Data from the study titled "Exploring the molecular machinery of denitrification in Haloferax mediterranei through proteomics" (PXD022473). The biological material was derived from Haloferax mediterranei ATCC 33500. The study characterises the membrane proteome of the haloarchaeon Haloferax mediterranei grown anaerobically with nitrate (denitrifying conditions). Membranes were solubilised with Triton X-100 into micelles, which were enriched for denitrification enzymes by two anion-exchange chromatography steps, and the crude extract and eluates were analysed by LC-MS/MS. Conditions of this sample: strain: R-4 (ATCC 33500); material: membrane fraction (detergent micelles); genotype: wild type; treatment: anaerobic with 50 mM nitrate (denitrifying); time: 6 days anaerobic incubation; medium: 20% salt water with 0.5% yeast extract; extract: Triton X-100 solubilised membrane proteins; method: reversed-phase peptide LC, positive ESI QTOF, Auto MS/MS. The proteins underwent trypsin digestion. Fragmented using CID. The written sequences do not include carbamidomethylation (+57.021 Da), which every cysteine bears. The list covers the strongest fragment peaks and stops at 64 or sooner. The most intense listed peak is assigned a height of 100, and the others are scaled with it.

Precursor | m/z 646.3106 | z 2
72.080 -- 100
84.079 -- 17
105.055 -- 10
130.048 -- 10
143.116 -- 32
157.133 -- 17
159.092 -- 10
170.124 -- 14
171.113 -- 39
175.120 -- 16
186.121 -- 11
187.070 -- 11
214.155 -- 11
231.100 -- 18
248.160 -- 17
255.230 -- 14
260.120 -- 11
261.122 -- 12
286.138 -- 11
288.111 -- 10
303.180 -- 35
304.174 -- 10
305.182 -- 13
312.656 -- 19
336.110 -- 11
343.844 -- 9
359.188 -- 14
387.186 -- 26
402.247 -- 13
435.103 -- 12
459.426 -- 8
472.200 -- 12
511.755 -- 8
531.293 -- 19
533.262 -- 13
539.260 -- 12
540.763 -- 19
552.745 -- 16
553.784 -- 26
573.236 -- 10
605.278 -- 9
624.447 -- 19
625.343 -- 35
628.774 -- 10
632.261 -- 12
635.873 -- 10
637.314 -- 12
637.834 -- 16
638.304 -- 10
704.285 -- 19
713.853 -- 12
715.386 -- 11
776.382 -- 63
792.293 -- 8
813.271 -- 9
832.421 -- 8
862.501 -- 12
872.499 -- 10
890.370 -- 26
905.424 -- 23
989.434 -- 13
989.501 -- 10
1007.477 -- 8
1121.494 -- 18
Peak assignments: 175.120 = y1, 303.180 = y3, 402.247 = y4, 776.382 = y7, 905.424 = y8, 1121.494 = y10, 171.113 = b2, 286.138 = b3, 387.186 = b4, 704.285 = b7, 890.370 = b8, 989.434 = b9, 552.745 = y10-NH3^2+, 143.116 = a2, 359.188 = a4, 637.314 = p-H2O^2+, 187.070 = internal AD, 72.080 = V immonium, 159.092 = W immonium
ID: VADTEGMWVAGR
Assignment confidence: 99%
Not ruled out: nothing close
Modified residues: none; Molecular formula: C55H86N16O18S; Calculated mass: 1290.6027 Da; Precursor error: +3.1 ppm; Share of listed intensity explained: 46%; Bonds covered: 8 of 11; Taxon: Haloferax mediterranei; Observed mass: 1290.607 Da